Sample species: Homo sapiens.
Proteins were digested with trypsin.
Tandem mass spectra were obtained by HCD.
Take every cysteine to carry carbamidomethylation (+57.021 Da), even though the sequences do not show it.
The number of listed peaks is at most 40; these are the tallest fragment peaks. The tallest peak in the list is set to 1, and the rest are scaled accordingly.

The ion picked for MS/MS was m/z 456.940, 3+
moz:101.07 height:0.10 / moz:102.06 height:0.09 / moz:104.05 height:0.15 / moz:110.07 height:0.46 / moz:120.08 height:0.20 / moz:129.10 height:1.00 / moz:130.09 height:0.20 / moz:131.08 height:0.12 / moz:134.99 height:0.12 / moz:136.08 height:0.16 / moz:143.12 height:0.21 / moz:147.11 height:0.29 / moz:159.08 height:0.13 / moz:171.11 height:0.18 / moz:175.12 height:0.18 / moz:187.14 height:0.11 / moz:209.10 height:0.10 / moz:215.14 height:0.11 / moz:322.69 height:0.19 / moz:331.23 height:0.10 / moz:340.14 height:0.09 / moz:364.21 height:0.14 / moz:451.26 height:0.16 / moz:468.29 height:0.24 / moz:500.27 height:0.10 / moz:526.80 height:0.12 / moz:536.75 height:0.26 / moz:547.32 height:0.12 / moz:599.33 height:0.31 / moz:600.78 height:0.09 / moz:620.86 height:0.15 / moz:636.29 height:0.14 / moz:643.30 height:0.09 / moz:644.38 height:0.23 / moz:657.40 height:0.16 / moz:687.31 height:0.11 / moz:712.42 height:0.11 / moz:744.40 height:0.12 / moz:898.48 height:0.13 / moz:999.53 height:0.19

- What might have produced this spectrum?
  KKITGEIMHALK, probability 99%

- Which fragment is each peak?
  102.06 immonium E
104.05 immonium M
110.07 immonium H
129.10 b2++
130.09 y1-NH3
131.08 int. TG-CO
147.11 y1
159.08 int. TG
187.14 int. IT-CO
209.10 int. HA
215.14 int. IT
331.23 y3
340.14 int. MHA
451.26 b8++
468.29 y4
500.27 y9++
599.33 y5
620.86 y11++
657.40 b6
712.42 y6
898.48 y8
999.53 y9

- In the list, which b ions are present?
  b2, b6 and b8.

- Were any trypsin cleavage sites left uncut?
  2, on the C-terminal side of K1 and K2.